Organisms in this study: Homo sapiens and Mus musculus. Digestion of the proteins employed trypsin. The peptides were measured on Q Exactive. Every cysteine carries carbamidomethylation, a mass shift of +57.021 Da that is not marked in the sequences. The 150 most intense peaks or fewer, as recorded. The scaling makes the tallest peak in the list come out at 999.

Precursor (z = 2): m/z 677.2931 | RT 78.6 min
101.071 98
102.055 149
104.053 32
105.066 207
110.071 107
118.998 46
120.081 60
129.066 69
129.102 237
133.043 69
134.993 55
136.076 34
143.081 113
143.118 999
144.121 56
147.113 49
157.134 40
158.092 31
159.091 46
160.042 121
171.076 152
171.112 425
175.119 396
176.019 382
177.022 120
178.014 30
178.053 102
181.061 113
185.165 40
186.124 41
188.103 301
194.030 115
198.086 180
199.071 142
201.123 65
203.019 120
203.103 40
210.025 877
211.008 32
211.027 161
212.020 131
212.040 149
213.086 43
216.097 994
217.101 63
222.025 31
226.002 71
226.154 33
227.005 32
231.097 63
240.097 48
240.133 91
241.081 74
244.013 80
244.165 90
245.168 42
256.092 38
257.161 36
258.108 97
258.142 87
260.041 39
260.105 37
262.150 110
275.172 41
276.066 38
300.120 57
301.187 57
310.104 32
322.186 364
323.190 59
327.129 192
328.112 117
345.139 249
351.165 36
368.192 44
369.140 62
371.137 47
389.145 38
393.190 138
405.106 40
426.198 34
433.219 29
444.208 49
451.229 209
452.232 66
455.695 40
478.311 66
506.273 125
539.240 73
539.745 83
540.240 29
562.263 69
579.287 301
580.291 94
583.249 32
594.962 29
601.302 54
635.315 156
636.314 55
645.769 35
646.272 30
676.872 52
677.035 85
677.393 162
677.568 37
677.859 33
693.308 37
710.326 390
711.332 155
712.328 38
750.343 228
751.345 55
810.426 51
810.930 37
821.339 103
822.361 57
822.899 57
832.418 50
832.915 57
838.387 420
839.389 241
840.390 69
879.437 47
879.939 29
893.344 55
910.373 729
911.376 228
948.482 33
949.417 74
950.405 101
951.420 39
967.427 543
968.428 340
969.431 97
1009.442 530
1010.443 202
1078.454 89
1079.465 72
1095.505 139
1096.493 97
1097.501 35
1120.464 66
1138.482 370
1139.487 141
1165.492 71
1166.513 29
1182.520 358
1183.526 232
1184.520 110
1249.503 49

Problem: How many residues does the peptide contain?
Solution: Peptide length = 11 residues.

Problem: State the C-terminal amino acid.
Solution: R (arginine).

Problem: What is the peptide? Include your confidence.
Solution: {"NTEVCDELMSR": "99%"}

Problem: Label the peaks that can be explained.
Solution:
216.097  b2
910.373  y7
1009.442  y8
175.119  y1
1138.482  y9
188.103  a2
345.139  b3
750.343  y6
911.376  y7 isotope
1010.443  y8 isotope
327.129  b3-H2O
198.086  b2-H2O
635.315  y5
102.055  E immonium
199.071  b2-NH3
1139.487  y9 isotope
393.190  y3
506.273  y4
328.112  b3-NH3
262.150  y2
133.043  C(cam) immonium
1120.464  y9-H2O
217.101  b2 isotope
893.344  y7-NH3
636.314  y5 isotope
751.345  y6 isotope
444.208  b4
371.137  internal EVC-H2O
455.695  y7^2
405.106  internal CDE
389.145  internal EVC
426.198  b4-H2O
104.053  M immonium
158.092  y1-NH3

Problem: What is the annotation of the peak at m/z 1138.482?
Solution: m/z 1138.482 = y9; the last 9 residues (EVCDELMSR), charge 1+.

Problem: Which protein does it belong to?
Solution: 5-aminolevulinate synthase, non-specific, mitochondrial (ALAS1, P13196, Homo sapiens), residues 540 to 550.

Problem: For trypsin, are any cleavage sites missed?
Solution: No site was missed.

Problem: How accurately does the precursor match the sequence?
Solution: Using the theoretical m/z of 677.2923, one obtains an error of +1.2 ppm.